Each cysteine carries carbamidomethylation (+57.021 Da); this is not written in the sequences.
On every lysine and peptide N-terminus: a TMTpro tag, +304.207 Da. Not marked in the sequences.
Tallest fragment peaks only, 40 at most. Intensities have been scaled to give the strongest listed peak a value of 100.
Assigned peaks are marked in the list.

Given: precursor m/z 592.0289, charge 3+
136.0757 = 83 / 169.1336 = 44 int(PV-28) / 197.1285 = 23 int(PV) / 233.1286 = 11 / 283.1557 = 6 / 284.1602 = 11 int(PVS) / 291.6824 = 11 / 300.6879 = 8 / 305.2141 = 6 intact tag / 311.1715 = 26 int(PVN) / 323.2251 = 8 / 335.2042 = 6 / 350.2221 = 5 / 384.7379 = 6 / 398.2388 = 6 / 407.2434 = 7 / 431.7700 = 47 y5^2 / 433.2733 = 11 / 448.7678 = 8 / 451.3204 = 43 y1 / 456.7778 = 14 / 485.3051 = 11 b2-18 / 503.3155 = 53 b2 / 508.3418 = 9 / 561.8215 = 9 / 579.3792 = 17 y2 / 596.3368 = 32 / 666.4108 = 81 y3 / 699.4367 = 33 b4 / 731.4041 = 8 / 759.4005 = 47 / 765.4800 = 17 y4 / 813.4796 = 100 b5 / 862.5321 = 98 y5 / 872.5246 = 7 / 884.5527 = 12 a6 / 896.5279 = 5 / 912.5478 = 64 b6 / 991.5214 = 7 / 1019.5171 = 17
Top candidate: PTPVNVPVSQK
Confidence: 99%
Other contenders: none found
PTMs: only the fixed ones
Elemental formula: C68[13C]14H138N16[15N]4O22
Error: +0.2 ppm
Matched intensity: 67%
Bonds covered: 8 of 10
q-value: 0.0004
Organism: Mus musculus
Observed mass: 1773.065 Da
Order taken from the database: P1-T2, P3-V4

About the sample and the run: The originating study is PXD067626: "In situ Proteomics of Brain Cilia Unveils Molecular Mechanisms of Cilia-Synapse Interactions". Sampled organism(s): Mus musculus. Recorded for this sample: extract: streptavidin-enriched biotinylated proteins; fraction: fraction 8. Digestion of the proteins employed trypsin. The spectra were recorded with HCD fragmentation.